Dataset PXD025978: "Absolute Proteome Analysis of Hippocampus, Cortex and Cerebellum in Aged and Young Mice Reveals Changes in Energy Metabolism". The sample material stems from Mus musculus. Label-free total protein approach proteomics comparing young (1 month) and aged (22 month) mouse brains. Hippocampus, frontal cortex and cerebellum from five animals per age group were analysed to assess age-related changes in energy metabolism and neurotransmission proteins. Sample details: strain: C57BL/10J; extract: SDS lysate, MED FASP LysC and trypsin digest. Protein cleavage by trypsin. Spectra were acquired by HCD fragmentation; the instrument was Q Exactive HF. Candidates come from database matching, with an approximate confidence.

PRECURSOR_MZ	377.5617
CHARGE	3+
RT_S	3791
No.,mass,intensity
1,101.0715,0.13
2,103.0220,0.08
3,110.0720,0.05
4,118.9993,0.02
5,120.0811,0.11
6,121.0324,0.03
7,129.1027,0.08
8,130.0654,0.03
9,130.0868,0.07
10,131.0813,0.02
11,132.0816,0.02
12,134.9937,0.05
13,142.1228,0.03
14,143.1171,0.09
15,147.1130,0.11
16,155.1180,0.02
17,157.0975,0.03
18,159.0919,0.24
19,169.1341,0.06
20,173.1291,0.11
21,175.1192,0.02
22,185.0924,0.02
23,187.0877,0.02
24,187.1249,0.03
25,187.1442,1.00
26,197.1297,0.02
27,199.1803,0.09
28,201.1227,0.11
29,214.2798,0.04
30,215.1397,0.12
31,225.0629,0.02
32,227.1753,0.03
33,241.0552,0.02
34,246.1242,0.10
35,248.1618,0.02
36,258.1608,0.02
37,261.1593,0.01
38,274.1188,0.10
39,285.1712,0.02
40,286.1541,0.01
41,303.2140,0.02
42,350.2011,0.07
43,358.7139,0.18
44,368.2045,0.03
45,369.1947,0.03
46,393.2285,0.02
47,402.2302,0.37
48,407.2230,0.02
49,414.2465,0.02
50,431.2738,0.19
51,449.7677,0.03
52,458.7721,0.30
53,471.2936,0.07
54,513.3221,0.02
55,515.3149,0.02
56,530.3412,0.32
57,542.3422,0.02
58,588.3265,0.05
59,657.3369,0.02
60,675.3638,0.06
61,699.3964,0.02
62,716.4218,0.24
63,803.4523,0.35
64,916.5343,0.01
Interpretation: TLLSWVQRK (99%)
Theoretical neutral mass: 1129.6608 Da | Share of listed intensity explained: 80% | Backbone bonds with an ion: 8 of 8 | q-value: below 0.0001 | Source protein: Calmin (Clmn, Q8C5W0) | Position in protein: 192-200 | Observed mass: 1129.663 Da | Order taken from the database: none
Ions assigned: immonium Q = 101.07, y1-H2O = 129.10, y1-NH3 = 130.09, y1 = 147.11, immonium W = 159.09, LS-CO internal = 173.13, a2 = 187.14, b2-H2O = 197.13, LL-CO internal = 199.18, LS internal = 201.12, b2 = 215.14, LL internal = 227.18, SW-CO internal = 246.12, WV-CO internal = 258.16, SW internal = 274.12, WV internal = 286.15, y2 = 303.21, y5-NH3++ = 350.20, y5++ = 358.71, y6-H2O++ = 393.23, y6++ = 402.23, y3-NH3 = 414.25, y3 = 431.27, y7-H2O++ = 449.77, y7++ = 458.77, y8++ = 515.31, y4 = 530.34, y5-NH3 = 699.40, y5 = 716.42, y6 = 803.45, y7 = 916.53